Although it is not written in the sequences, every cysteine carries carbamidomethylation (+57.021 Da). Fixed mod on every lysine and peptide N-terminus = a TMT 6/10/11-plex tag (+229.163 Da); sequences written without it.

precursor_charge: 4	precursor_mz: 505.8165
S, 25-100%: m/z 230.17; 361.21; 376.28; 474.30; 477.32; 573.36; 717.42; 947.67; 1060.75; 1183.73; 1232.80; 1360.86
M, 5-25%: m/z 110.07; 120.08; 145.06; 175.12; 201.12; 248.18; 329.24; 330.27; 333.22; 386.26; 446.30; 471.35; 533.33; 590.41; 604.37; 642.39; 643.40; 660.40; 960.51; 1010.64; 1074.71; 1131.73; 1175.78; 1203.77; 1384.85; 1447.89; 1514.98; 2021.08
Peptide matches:
1. MLVSGAGDIKLTK | 99%
Modifications: only the fixed ones
Molecular formula: C82[13C]12H165N18[15N]3O24S
Calculated monoisotopic mass: 2019.2371 Da
Error: -0.1 ppm
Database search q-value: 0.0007
Identified fragments: 376.28 = y1 +K; 477.32 = y2 +T; 590.41 = y3 +L; 947.67 = y4 +K; 1060.75 = y5 +I; 1175.78 = y6 +D; 1232.80 = y7 +G; 1360.86 = y9 +GA; 1447.89 = y10 +S; 361.21 = b1 +M; 474.30 = b2 +L; 573.36 = b3 +V; 660.40 = b4 +S; 717.42 = b5 +G; 960.51 = b8 +AGD; 642.39 = b4-H2O; 333.22 = a1; 446.30 = a2; 1010.64 = precursor^2; 145.06 = SG internal; 471.35 = IK internal; 643.40 = GDIK internal; 230.17 = whole tag

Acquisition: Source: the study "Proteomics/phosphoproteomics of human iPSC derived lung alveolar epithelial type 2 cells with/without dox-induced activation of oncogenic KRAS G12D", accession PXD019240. The sample is from Homo sapiens. The peptides result from digestion with trypsin. The measurements were made on Q Exactive HF-X. Processing: isotope clusters collapsed and converted to charge 1; other peaks left as measured.